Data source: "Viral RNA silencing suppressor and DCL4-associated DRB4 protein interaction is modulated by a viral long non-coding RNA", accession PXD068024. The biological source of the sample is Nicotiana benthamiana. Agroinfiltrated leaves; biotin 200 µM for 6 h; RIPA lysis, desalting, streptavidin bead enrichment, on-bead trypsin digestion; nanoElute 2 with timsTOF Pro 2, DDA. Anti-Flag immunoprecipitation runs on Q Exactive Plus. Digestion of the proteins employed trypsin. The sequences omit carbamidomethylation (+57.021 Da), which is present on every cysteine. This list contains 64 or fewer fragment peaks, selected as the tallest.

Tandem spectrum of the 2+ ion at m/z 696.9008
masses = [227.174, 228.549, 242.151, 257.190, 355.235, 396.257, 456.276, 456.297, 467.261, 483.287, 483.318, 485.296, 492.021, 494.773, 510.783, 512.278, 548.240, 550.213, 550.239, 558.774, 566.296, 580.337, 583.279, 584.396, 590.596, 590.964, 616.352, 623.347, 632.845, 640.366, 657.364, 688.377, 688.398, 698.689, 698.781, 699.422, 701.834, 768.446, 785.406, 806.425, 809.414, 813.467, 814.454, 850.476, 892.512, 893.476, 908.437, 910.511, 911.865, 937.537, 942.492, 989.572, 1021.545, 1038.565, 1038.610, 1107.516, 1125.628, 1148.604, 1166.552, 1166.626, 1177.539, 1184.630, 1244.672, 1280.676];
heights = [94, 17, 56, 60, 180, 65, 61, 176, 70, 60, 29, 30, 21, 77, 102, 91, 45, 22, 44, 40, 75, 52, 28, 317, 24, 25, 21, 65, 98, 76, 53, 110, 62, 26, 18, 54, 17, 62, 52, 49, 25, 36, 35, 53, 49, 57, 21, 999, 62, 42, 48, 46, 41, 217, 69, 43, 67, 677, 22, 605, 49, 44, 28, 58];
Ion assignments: 456.297 y(4), 584.396 y(5) +K, 699.422 y(6) +D, 813.467 y(7) +N, 910.511 y(8) +P, 1038.565 y(9) +Q, 1166.626 y(10) +Q, 640.366 y(11)++ +I, 227.174 b(2) +II, 355.235 b(3) +Q, 483.287 b(4) +Q, 580.337 b(5) +P, 809.414 b(7) +ND, 892.512 y(8)-H2O, 893.476 y(8)-NH3, 1021.545 y(9)-NH3, 510.783 y(9)-H2O++, 1148.604 y(10)-H2O, 688.398 precursor-NH3++, 242.151 int. IQ, 467.261 int. IQQP
Possible sequences:
1. IIQQPNDKPALR 99%
Modified residues: none
Formula: C61H105N19O18
Intensity explained: 67%
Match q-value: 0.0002
Observed mass: 1391.787 Da
Stretches of unproven order: P9-R12